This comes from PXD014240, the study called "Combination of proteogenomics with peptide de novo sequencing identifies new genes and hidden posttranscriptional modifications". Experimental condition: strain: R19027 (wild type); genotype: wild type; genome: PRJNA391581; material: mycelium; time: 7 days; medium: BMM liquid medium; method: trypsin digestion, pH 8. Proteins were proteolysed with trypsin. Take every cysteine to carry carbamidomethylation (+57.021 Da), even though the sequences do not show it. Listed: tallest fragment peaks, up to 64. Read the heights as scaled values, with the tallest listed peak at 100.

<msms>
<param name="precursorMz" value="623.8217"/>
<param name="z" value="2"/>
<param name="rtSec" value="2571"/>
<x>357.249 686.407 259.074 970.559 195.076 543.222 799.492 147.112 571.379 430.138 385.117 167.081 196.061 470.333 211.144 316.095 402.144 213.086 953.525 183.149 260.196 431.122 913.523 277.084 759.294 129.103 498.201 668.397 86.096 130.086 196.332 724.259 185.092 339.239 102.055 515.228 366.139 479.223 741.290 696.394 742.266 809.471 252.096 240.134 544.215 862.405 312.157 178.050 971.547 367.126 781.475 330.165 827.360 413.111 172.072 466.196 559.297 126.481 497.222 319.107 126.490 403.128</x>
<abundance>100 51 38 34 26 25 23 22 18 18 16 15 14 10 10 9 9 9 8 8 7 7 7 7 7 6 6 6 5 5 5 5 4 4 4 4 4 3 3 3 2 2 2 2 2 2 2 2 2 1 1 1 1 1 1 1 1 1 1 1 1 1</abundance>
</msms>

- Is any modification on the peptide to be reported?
  Yes, the peptide carries oxidation on M2.

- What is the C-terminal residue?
  The residue is lysine (K).

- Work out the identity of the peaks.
  86.096 (imm L/I) | 102.055 (a1+) | 129.103 (y1-H2O+) | 130.086 (y1-NH3+) | 147.112 (y1+) | 172.072 (internal-GN) | 183.149 (internal-LP-CO) | 211.144 (internal-LP) | 213.086 (b2-CH4SO+) | 259.074 (b2-H2O+) | 260.196 (y2+) | 277.084 (b2+) | 312.157 (internal-IDT-H2O) | 316.095 (b3-H2O+) | 319.107 (internal-M[Oxidation]GN) | 330.165 (internal-IDT) | 339.239 (y3-H2O+) | 357.249 (y3+) | 430.138 (b4-H2O+) | 431.122 (b4-NH3+) | 470.333 (y4+) | 543.222 (b5-H2O+) | 559.297 (y10++) | 571.379 (y5+) | 668.397 (y6-H2O+) | 686.407 (y6+) | 759.294 (b7-H2O+) | 781.475 (y7-H2O+) | 799.492 (y7+) | 913.523 (y8+) | 953.525 (y9-NH3+) | 970.559 (y9+)

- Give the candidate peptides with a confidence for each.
  EM[Oxidation]GNIDTLPLK
Estimated confidence: 99%

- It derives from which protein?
  Actin-like ATPase domain-containing protein (SMACR_05288, A0A8S8ZKZ6), residues 200 to 210.

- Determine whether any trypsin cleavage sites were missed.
  It has none.